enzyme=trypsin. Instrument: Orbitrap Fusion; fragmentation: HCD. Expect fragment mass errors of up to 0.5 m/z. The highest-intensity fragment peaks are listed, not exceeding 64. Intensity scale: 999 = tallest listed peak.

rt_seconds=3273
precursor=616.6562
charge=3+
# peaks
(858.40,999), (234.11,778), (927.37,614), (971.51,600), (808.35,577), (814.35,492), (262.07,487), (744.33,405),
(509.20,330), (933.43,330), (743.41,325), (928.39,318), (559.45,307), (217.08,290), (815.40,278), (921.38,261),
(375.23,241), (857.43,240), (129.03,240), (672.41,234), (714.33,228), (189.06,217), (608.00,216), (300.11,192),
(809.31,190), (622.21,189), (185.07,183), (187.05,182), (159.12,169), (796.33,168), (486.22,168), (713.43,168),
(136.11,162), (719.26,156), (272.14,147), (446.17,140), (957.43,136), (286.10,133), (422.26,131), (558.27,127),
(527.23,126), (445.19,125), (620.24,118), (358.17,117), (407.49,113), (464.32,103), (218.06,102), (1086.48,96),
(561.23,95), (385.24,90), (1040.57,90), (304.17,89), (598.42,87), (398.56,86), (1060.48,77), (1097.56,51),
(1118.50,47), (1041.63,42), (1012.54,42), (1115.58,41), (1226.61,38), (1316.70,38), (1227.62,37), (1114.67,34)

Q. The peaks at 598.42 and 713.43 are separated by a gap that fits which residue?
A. Between the peaks lies a gap of 115.01, matching aspartate (D), for which the residue mass is 115.03.

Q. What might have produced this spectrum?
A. VSRPSADTIIGELSGM[Oxidation]AK
Estimated probability: 99%

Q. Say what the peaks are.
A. 218.06 [y2]; 509.20 [y5]; 622.21 [y6]; 808.35 [y8]; 921.38 [y9]; 187.05 [b2]; 527.23 [b5]; 598.42 [b6]; 300.11 [b6^2]; 713.43 [b7]; 814.35 [b8]; 927.37 [b9]; 464.32 [b9^2]; 1040.57 [b10]; 1097.56 [b11]; 1226.61 [b12]; 714.33 [b14^2]; 129.03 [y1-18]; 1118.50 [y11-17]; 559.45 [y11-18^2]; 744.33 [y15-18^2]; 796.33 [b8-18]; 159.12 [a2]; 1012.54 [a10]; 422.26 [y4 or b4-18]; 809.31 [y8+i]; 815.40 [b8+i]; 928.39 [b9+i]; 1041.63 [b10+i]; 1227.62 [b12+i]

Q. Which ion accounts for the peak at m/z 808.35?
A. m/z 808.35, ion y8, the last 8 residues (GELSGMAK), charge 1+.